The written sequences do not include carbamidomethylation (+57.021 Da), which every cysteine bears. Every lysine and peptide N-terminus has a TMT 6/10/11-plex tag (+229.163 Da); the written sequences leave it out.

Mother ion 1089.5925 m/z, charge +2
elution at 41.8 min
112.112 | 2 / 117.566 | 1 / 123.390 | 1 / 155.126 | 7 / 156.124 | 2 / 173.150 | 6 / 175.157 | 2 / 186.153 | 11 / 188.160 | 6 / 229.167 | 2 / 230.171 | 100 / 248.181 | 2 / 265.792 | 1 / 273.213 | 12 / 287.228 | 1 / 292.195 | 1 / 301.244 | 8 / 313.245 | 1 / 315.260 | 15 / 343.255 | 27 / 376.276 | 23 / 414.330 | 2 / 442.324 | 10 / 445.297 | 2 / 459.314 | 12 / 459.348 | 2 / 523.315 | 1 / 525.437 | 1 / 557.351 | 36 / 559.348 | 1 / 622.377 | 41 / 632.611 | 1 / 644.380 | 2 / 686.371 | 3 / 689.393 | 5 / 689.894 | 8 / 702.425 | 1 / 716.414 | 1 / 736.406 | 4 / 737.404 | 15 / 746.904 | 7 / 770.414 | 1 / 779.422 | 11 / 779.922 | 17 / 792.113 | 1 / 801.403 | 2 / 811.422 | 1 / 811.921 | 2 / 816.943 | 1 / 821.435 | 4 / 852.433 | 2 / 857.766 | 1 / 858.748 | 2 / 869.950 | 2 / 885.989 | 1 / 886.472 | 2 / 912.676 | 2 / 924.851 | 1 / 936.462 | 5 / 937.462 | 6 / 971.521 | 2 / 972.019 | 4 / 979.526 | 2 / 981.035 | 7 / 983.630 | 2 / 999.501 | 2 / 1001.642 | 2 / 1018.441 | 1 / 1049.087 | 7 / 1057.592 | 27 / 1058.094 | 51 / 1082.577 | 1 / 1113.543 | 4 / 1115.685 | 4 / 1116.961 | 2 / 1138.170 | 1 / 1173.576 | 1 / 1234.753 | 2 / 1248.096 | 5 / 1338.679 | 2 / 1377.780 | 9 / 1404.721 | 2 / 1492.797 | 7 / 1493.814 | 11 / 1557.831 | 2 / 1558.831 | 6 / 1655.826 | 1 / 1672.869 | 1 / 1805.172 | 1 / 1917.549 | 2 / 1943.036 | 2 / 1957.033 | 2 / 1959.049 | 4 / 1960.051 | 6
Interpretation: LVDSKNFDDYM(+15.99)K
How sure: 99%
PTMs: oxidation on M11
Molecular formula: C89[13C]12H159N18[15N]3O29S
Share of listed intensity explained: 71%
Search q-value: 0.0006
Protein: Fatty acid-binding protein, heart (Fabp3, P11404)
Neutral mass: 2177.170 Da
Annotation: 230.171: whole tag; 1058.094: precursor-CH4SO(2+)+i; 622.377: y3-CH4SO; 557.351: b3; 1057.592: precursor-CH4SO(2+); 343.255: b1; 376.276: y1; 779.922: y9-CH4SO(2+)+i; 737.404: y4-CH4SO; 315.260: a1; 459.314: y2-CH4SO; 779.422: y9-CH4SO(2+); 442.324: b2; 1377.780: b8; 689.894: b8(2+)+i; 1492.797: b9; 746.904: b9(2+); 689.393: b8(2+); 1113.543: y7-CH4SO; 1115.685: b6; 686.371: y3; 414.330: a2; 801.403: y4; 644.380: b4; 1001.642: b5; 999.501: y6-CH4SO; 1557.831: y9-CH4SO; 852.433: y5-CH4SO; 811.921: y9(2+)+i; 983.630: b5-H2O; 1672.869: y10-CH4SO; 811.422: y9(2+); 523.315: y2

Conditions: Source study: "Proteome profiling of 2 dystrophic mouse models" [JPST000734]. The sample analysed here came from Mus musculus. The sample: strain: C57BL/6 background; material: tibialis anterior muscle; health: mixed: healthy and Duchenne muscular dystrophy models; time: 16 weeks of age; multiplexed genotypes: wild type, mdx, mdx52 (3 mice each); fraction: IEF fraction 46. Digestion: trypsin. Fragmentation by HCD; spectra measured on Q Exactive.